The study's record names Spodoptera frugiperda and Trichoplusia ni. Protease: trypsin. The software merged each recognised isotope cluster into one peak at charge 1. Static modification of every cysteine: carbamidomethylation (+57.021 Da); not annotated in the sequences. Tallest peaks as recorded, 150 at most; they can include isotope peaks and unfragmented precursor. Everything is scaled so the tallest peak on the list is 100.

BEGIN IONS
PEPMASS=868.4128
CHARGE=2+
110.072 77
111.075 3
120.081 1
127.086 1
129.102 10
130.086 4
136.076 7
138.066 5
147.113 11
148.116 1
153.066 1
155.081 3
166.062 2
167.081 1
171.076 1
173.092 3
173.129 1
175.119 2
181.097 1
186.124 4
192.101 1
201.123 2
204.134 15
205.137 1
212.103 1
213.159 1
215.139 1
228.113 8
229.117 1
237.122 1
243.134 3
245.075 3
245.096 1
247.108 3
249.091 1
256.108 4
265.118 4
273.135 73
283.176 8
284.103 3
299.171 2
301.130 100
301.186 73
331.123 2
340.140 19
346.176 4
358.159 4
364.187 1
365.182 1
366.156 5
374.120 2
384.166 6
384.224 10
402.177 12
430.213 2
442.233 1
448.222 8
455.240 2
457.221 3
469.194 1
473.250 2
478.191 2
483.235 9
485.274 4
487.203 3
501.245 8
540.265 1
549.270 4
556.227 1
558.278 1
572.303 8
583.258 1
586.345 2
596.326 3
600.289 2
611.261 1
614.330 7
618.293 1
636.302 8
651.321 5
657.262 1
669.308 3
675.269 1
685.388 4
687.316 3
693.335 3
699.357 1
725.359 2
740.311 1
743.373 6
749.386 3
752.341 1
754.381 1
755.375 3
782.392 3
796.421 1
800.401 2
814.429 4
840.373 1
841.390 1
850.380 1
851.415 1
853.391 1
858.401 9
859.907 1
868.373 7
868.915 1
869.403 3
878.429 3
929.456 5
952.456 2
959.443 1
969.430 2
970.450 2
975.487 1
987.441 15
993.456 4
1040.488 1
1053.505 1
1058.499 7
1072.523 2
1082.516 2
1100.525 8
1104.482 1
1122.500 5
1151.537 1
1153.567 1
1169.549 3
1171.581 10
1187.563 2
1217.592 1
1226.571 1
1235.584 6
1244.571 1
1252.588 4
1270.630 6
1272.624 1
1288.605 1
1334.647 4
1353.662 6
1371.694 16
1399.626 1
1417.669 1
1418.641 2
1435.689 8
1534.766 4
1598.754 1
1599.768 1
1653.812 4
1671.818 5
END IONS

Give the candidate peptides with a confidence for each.
1. HYTVLEDELSTM[Oxidation]PGK: 99%

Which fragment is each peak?
y1 at 147.113, y2 at 204.134, y3 at 301.186, y4 at 448.222, y5 at 549.270, y6 at 636.302, y7 at 749.386, y8 at 878.429, y9 at 993.456, y10 at 1122.500, y11 at 1235.584, y11^2+ at 618.293, y12 at 1334.647, y13 at 1435.689, y14 at 1598.754, b2 at 301.130, b3 at 402.177, b4 at 501.245, b5 at 614.330, b6 at 743.373, b7 at 858.401, b8 at 987.441, b9 at 1100.525, b10 at 1187.563, b11 at 1288.605, y1-H2O at 129.102, y1-NH3 at 130.086, y2-H2O at 186.124, y3-H2O at 283.176, y4-CH4SO at 384.224, y4-H2O at 430.213, y5-CH4SO at 485.274, y6-CH4SO at 572.303, y7-CH4SO at 685.388, y8-CH4SO at 814.429, y9-CH4SO at 929.456, y10-CH4SO at 1058.499, y10-H2O at 1104.482, y11-CH4SO at 1171.581, y13-CH4SO at 1371.694, y14-CH4SO at 1534.766, b3-H2O at 384.166, b4-H2O at 483.235, b6-H2O at 725.359, b8-H2O at 969.430, b9-H2O at 1082.516, b10-H2O at 1169.549, a2 at 273.135, a4 at 473.250, a8 at 959.443, a9 at 1072.523, precursor-NH3^2+ at 859.907, internal-PG-CO at 127.086, internal-PG at 155.081, internal-TV-CO at 173.129, internal-TV at 201.123, internal-VL at 213.159, internal-LE-CO at 215.139, internal-YT-CO at 237.122, internal-LE at 243.134, internal-ED at 245.075, internal-M[Oxidation]P at 245.096, internal-YT-H2O at 247.108, internal-TM[Oxidation] at 249.091, internal-YT at 265.118, internal-YTV-H2O at 346.176, internal-LED at 358.159, internal-YTV at 364.187, internal-EDE at 374.120, internal-LEDE at 487.203, imm(H) at 110.072, imm(Y) at 136.076, imm(H) isotope at 111.075, y1 isotope at 148.116, y2 isotope at 205.137, y14 isotope at 1599.768

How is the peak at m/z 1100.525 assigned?
m/z 1100.525 is b9: the first 9 residues (HYTVLEDEL), charge 1+.

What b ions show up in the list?
b2, b3, b4, b5, b6, b7, b8, b9, b10 and b11.

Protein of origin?
SFRICE_023336 (SFRICE_023336, A0A2H1WRD4, Spodoptera frugiperda), residues 333 to 347; number of other genes with the same peptide: 1.

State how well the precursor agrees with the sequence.
Calculation gives m/z 868.4140, hence an error of -1.4 ppm.